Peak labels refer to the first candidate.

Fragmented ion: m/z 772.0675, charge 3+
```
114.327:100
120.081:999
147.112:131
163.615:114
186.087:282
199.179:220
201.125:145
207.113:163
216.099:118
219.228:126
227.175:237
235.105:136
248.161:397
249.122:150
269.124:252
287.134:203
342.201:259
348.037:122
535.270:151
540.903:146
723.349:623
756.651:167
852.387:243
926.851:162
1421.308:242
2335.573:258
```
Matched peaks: 147.112 y1, 248.161 y2, 535.270 y5, 723.349 y7, 852.387 y8, 186.087 b2, 287.134 b3, 269.124 b3-H2O, 199.179 internal LL-CO, 207.113 internal SF-CO, 216.099 internal NT, 227.175 internal LL, 235.105 internal SF, 249.122 internal TF, 342.201 internal LLD, 120.081 immonium F
Likeliest peptide: ANTFLLLDILNSFETSSAETK
Posterior probability: 90%
Mods: none
Formula: C103H164N24O36
Theoretical neutral mass: 2313.1740 Da
Precursor mass error: +2.9 ppm
Bonds covered: 7 of 20
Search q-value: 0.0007
Stretches of unproven order: A1-N2, F4-F13, T15-S16, S17-E19

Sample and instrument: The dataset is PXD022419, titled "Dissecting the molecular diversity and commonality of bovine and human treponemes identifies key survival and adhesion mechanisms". Recorded for this sample: material: cell pellet. Protein cleavage by trypsin. Instrument for these spectra: Q Exactive.